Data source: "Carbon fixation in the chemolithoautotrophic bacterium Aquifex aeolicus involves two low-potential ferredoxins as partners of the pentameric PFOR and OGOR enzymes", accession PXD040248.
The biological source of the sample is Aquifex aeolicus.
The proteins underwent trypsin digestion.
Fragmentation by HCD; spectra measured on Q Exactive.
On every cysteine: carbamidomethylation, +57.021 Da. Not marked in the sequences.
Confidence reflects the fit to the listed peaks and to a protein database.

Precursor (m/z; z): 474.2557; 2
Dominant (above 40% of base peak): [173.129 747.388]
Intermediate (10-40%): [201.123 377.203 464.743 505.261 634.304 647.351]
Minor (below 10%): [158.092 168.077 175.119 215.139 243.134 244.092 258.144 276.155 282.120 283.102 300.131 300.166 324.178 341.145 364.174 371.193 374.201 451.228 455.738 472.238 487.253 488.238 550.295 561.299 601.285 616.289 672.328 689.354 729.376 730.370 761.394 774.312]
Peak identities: 276.16 y2 | 377.20 y3 | 505.26 y4 | 634.30 y5 | 747.39 y6 | 374.20 y6(2+) | 201.12 b2 | 258.14 y2-18 | 487.25 y4-18 | 488.24 y4-17 | 616.29 y5-18 | 729.38 y6-18 | 173.13 a2 | 215.14 internal IE-28 | 243.13 internal IE | 371.19 internal IEQ | 472.24 internal IEQT
Peptide call: SIIEQTEK
Match confidence: 99%
PTMs: none
Calculated monoisotopic mass: 946.4971 Da
Precursor neutral mass: 946.497 Da